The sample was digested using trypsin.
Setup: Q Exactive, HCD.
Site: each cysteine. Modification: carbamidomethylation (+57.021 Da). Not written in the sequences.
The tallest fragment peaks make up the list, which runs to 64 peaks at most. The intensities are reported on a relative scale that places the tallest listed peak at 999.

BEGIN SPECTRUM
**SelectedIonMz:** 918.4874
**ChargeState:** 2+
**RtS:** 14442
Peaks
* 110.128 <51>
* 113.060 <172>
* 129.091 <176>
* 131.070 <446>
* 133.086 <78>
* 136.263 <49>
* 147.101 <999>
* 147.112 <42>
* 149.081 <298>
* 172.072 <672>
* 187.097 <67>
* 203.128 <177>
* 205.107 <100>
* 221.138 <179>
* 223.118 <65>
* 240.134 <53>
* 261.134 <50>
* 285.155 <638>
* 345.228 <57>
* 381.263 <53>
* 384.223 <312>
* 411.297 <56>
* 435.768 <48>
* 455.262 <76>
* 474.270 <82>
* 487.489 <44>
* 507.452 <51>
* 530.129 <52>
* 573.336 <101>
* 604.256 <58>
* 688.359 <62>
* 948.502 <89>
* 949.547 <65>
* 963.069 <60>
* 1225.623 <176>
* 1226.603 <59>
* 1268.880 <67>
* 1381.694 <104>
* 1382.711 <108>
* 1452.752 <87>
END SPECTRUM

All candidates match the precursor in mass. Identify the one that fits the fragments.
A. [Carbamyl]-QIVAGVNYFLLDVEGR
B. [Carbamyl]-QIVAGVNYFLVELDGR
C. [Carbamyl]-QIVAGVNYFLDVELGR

C, [Carbamyl]-QIVAGVNYFLDVELGR. Matched b and y ion counts: 9 for A, 9 for B and 12 for C.

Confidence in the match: probable
Ion assignments: b1+ at 172.072, b2+ at 285.155, y3+ at 345.228, b3+ at 384.223, b4+ at 455.262, y4+ at 474.270, y5+ at 573.336, y6+ at 688.359, y8+ at 948.502, y10+ at 1225.623, y12+ at 1381.694, y13+ at 1452.752